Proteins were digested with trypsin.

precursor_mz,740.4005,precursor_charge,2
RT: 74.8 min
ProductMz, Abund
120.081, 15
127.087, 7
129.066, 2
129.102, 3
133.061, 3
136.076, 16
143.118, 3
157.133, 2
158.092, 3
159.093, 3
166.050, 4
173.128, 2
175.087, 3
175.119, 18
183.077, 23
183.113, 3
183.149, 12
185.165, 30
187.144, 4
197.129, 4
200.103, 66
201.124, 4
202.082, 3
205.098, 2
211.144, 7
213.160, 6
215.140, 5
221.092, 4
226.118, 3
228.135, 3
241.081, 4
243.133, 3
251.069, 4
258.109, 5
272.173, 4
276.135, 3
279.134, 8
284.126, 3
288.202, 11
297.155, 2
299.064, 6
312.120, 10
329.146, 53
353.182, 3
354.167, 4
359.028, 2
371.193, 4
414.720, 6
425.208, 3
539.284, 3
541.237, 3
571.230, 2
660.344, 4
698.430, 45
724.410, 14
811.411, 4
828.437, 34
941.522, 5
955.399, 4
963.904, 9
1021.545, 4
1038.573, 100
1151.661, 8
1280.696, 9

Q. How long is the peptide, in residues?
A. 13 residues long.

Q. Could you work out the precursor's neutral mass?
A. 1478.786 Da [(m/z − 1.00728) × 2].

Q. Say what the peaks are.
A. y1 +R at 175.119; y2 +I at 288.202; y5 +GWE at 660.344; y7 +PA at 828.437; y7 2+ at 414.720; y8 +L at 941.522; y9 +P at 1038.573; y10 +L at 1151.661; y11 +E at 1280.696; b2 +AQ at 200.103; b3 +E at 329.146; b5 +LP at 539.284; y1-NH3 at 158.092; y7-NH3 at 811.411; y9-NH3 at 1021.545; b2-NH3 at 183.077; b3-NH3 at 312.120; b4-NH3 at 425.208; internal-AG at 129.066; internal-LP-CO at 183.149; internal-LP at 211.144; internal-EL-CO at 215.140; internal-PAG at 226.118; internal-EL at 243.133; internal-QE at 258.109; internal-QEL-H2O at 353.182; internal-QEL at 371.193; internal-PAGWE at 541.237; Imm-W at 159.093

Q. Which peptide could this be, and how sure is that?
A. AQELPLPAGWEIR
Confidence: 99%